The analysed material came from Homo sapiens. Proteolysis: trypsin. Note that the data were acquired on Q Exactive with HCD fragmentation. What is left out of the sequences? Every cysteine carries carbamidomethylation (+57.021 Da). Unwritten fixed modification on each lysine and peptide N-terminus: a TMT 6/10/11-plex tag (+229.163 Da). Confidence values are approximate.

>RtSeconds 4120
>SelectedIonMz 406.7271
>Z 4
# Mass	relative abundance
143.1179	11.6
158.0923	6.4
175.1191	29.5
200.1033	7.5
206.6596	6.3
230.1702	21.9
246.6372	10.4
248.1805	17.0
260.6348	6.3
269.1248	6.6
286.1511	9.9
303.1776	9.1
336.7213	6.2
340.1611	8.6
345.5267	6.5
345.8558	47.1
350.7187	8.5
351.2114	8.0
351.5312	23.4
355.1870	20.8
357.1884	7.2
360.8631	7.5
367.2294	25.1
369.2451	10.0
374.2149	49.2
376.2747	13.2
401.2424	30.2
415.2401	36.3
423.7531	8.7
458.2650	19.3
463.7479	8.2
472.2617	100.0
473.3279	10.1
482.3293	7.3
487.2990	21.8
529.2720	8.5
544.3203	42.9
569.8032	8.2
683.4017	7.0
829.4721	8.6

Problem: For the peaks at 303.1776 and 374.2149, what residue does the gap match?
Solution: The difference is 71.0373, which corresponds to alanine (A), residue mass 71.0371.

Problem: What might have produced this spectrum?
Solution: RLSNENHGIAQR (near certain)

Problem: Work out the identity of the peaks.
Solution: 158.09 y(1)-NH3 | 175.12 y(1) | 200.10 int(AQ) | 230.17 cleaved tag | 286.15 y(2)-NH3 | 303.18 y(2) | 350.72 b(4)++ | 357.19 y(3)-NH3 | 360.86 b(7)+++ | 374.21 y(3) | 415.24 b(5)++ | 463.75 b(6)-NH3++ | 472.26 b(6)++ | 482.33 b(2)-NH3 | 487.30 y(4) | 544.32 y(5) | 683.40 b(4)-NH3 | 829.47 b(5)

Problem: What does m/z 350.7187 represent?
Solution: mz=350.7187; ion=b(4)++; description=the first 4 residues (RLSN), charge 2+

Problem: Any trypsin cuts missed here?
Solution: 1 skipped, after R1.